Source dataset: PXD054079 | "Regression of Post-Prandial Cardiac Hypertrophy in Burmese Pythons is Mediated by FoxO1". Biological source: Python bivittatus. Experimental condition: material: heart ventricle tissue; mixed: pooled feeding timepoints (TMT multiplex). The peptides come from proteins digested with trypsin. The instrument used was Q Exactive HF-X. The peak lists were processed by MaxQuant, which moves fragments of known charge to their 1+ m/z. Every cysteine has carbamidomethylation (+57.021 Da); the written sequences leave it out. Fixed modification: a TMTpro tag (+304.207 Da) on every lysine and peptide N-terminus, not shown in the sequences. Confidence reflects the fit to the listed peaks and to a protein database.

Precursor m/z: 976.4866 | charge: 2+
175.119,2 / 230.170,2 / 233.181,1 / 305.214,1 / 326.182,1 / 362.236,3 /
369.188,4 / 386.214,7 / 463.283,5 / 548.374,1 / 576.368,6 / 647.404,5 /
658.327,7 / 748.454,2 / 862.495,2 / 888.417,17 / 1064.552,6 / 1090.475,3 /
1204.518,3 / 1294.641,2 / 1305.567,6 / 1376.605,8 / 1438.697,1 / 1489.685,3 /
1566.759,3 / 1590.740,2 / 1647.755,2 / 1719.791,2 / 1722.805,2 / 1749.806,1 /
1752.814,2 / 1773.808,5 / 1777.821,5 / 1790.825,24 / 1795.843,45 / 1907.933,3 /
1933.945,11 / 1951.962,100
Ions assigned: {"175.119": "y1 +R", "386.214": "y4 +PGG", "658.327": "y7 +GSQ", "888.417": "y9 +TE", "1090.475": "y11 +SD", "1204.518": "y12 +N", "1305.567": "y13 +T", "1376.605": "y14 +A", "1489.685": "y15 +I", "1590.740": "y16 +T", "362.236": "b1 +G", "463.283": "b2 +T", "576.368": "b3 +I", "647.404": "b4 +A", "748.454": "b5 +T", "862.495": "b6 +N", "1064.552": "b8 +SD", "1294.641": "b10 +TE", "1438.697": "b12 +GS", "1566.759": "b13 +Q", "369.188": "y4-NH3", "548.374": "a3", "1951.962": "prec", "305.214": "whole tag"}
Peptide candidates:
1) GTIATNSDTEGSQPGGR (99%)
Mods: only the fixed ones
Chemical formula: C72[13C]7H131N23[15N]2O32
Mass error: +1.0 ppm
Matched intensity: 65%
Backbone bonds with an ion: 11 of 16
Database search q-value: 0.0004
Source protein: Apoptotic chromatin condensation inducer in the nucleus isoform X1 (ACIN1, A0A9F5N0A9)
Precursor neutral mass: 1950.959 Da